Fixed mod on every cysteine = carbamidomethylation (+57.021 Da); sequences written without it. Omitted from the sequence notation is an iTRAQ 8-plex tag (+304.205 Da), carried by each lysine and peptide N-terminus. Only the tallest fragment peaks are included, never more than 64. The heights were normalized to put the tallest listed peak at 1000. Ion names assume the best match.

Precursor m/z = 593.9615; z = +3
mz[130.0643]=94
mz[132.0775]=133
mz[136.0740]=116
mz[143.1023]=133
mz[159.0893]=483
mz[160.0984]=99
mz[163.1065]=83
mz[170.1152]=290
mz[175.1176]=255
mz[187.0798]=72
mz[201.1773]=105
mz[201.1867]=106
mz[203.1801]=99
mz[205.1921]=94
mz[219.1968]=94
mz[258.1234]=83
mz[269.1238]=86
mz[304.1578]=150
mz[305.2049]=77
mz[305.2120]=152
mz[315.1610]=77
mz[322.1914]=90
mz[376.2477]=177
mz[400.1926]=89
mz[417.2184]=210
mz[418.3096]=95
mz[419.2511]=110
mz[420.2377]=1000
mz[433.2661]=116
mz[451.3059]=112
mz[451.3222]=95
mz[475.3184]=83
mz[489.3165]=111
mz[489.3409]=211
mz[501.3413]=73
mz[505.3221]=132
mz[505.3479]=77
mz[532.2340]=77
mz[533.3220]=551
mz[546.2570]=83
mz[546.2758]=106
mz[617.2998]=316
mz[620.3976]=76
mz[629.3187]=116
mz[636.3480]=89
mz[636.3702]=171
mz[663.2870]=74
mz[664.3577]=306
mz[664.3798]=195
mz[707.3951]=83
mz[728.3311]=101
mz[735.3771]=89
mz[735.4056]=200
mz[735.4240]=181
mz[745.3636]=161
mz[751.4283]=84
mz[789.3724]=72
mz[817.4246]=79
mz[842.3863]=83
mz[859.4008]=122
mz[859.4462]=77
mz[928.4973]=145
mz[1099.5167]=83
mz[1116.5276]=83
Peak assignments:
mz,ion
159.0893,immonium W
175.1176,y1
258.1234,internal-AW
305.2120,tag ion
400.1926,y3-NH3
417.2184,y3
420.2377,b1
505.3221,a2
533.3220,b2
546.2570,y4
617.2998,y5
636.3702,a3
664.3577,b3
728.3311,y6-NH3
735.4056,b4
745.3636,y6
842.3863,y7-NH3
859.4008,y7
1116.5276,y9
Potential peptides:
- DLMAWNQAENQR (confidence 0.99)
PTMs: only the fixed ones; Calculated mass: 1778.8677 Da; Error: -2.8 ppm; Cleavages seen: 10 of 11; Source protein: Small ribosomal subunit protein mS26 (MRPS26, A0ABI7XYE5); Residues: 104-115; Protein's organism: Felis catus; Precursor neutral mass: 1778.863 Da; Stretches of unproven order: N10-Q11

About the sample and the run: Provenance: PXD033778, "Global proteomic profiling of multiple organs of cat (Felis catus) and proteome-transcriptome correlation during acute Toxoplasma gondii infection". Organism: Felis catus. Conditions of this sample: time: 7 days post-infection. Digestion was done with trypsin. Measurements were performed with TripleTOF 5600 as the instrument.